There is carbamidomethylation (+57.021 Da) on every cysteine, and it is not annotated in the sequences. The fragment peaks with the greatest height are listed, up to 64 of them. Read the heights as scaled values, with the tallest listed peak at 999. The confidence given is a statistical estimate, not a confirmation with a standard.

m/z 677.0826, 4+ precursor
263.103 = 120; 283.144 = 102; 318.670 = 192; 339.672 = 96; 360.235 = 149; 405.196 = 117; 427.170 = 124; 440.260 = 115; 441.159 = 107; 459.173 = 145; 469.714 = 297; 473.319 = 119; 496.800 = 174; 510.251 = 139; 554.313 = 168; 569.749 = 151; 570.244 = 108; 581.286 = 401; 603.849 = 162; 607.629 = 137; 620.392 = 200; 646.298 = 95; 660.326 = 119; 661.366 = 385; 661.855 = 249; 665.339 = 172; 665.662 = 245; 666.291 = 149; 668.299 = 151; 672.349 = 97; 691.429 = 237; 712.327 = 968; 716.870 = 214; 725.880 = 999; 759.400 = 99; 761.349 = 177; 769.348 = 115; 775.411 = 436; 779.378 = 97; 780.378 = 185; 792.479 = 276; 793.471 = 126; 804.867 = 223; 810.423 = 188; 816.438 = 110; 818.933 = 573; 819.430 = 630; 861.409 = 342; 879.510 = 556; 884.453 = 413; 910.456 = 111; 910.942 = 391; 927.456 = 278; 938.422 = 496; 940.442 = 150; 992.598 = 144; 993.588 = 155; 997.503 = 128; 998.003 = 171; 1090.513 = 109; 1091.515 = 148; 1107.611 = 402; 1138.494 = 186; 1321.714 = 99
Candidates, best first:
1) LVHCAMPEMSVEDVDLSTAFLGKR, firm, 99%
Modifications: only the fixed ones; Calculated monoisotopic mass: 2704.3023 Da; Intensity explained: 67%; Taxon: Myxococcus xanthus; Observed mass: 2704.301 Da
Annotated peaks:
360.235	y3+
405.196	b7++
440.260	y8++
459.173	int(EDVD)
469.714	b8++
473.319	y4+
496.800	y9++
510.251	b4+
554.313	y10++
569.749	b10-H2O++
581.286	b5+
603.849	y11++
620.392	y5+
661.366	y12++
665.339	y18+++
691.429	y6+
712.327	b6+
716.870	y13-H2O++
725.880	y13++
775.411	y14++
792.479	y7+
810.423	y15-NH3++
818.933	y15++
819.430	y15++ iso1
879.510	y8+
884.453	y16++
938.422	b8+
992.598	y9+
997.503	y18++
998.003	y18++ iso1
1107.611	y10+
1138.494	b10-H2O+
1321.714	y12+

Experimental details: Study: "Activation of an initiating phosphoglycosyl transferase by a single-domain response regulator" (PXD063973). Material from Myxococcus xanthus DK 1622 was analysed. Experimental condition: strain: DK1622 background; material: cells. The enzyme used for digestion was trypsin. Fragmentation was carried out by HCD, with Orbitrap Exploris 480 as the instrument.